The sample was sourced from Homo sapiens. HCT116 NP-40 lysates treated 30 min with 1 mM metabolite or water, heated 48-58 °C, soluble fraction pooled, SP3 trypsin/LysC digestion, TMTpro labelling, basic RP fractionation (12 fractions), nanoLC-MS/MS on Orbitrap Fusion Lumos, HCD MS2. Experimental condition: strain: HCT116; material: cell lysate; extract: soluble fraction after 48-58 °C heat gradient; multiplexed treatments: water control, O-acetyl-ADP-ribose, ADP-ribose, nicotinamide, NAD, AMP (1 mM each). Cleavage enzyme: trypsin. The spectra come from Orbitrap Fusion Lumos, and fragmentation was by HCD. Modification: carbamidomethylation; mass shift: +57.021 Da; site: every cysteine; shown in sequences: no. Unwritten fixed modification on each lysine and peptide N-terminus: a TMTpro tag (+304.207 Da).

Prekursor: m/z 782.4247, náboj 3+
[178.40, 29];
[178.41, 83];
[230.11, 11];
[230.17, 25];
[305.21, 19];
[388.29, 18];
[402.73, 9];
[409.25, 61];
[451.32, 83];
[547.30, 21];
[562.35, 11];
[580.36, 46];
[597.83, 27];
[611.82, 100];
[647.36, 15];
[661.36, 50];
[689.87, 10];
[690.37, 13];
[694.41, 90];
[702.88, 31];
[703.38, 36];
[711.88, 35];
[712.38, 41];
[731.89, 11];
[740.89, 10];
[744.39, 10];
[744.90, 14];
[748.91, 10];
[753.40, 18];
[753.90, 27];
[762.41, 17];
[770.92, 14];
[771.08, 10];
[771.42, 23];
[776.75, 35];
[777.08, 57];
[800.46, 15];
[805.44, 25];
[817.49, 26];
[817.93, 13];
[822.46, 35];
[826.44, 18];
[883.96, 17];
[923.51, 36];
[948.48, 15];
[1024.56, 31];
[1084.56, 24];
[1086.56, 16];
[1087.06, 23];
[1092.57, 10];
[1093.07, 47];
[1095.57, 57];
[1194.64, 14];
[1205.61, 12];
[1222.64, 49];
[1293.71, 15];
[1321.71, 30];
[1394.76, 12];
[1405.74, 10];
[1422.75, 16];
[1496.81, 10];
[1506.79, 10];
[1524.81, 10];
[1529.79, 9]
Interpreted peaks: y1 (451.32); y2 (580.36); y3 (694.41); y4 (822.46); y5 (923.51); y6 (1024.56); b4 (817.49); b4^2 (409.25); b6^2 (547.30); b7 (1222.64); b7^2 (611.82); b8 (1321.71); b8^2 (661.36); b9 (1422.75); b9^2 (711.88); b10^2 (762.41); b11^2 (826.44); y2-18 (562.35); y4-17 (805.44); y4-18^2 (402.73); b4-17 (800.46); b7-17 (1205.61); b9-18^2 (702.88); b10-18^2 (753.40); a7 (1194.64); a8 (1293.71); a9 (1394.76); precursor-17^3 (776.75); int(TQ) (230.11); whole tag (305.21); b9-18^2 iso1 (703.38); b9^2 iso1 (712.38); b10-18^2 iso1 (753.90); precursor-17^3 iso1 (777.08)
Top candidate: LRQDFEEVTTQNEK (99%)
Elemental formula: C89[13C]14H167N23[15N]4O34; Theoretical neutral mass: 2344.2520 Da; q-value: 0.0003; Protein: E3 ubiquitin-protein ligase BRE1A (RNF20, Q5VTR2); Protein positions: 349-362; Neutral mass: 2344.252 Da